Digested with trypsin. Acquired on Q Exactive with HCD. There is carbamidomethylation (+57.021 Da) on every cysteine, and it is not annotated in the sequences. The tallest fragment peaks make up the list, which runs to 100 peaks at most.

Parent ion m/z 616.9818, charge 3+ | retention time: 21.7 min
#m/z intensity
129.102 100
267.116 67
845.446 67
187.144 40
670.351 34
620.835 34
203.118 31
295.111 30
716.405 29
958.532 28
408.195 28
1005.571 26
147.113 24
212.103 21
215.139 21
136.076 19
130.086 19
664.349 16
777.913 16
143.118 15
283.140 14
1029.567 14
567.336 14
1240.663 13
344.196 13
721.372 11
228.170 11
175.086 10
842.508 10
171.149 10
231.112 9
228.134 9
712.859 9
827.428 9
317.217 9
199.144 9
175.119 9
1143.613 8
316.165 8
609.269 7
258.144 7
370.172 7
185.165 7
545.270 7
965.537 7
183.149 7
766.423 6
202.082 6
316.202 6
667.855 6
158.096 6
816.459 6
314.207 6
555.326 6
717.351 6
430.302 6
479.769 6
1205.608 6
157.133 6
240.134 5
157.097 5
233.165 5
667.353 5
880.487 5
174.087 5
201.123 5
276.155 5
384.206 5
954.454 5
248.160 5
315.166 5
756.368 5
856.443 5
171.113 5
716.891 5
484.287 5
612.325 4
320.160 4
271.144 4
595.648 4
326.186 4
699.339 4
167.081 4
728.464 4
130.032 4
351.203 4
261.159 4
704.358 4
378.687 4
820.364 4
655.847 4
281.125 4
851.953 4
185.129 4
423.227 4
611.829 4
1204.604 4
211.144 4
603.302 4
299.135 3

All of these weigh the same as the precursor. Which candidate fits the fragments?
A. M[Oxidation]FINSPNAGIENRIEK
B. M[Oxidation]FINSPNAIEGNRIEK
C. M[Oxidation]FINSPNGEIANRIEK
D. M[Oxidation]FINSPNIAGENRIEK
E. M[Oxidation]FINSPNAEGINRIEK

Best fit: B
Count of matched b and y ions: 15 for A, 18 for B, 13 for C, 15 for D and 15 for E.

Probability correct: 99%
Peak identities: y(1)-H2O 129.102 | a(2) 267.116 | y(7) 845.446 | y(11)²⁺ 620.835 | b(2) 295.111 | y(6) 716.405 | y(8) 958.532 | b(3) 408.195 | y(1) 147.113 | internal PN 212.103 | y(1)-NH3 130.086 | y(12)²⁺ 664.349 | y(14)²⁺ 777.913 | internal PNA 283.140 | y(9) 1029.567 | y(11) 1240.663 | b(3)-CH4SO 344.196 | y(13)²⁺ 721.372 | b(2)-CH4SO 231.112 | internal IN 228.134 | y(13)-NH3²⁺ 712.859 | y(10) 1143.613 | b(5) 609.269 | y(2)-H2O 258.144 | internal SPNA 370.172 | b(5)-CH4SO 545.270 | internal NS 202.082 | y(8)²⁺ 479.769 | internal AI-CO 157.133 | internal FI-CO 233.165 | internal NS-CO 174.087 | y(2) 276.155 | internal INS 315.166 | b(7)-CH4SO 756.368 | y(11)-NH3²⁺ 612.325 | prec-CH4SO³⁺ 595.648 | internal FI 261.159 | b(7) 820.364 | internal NSP-H2O 281.125 | internal AI 185.129 | y(7)²⁺ 423.227 | y(11)-H2O²⁺ 611.829 | internal NSP 299.135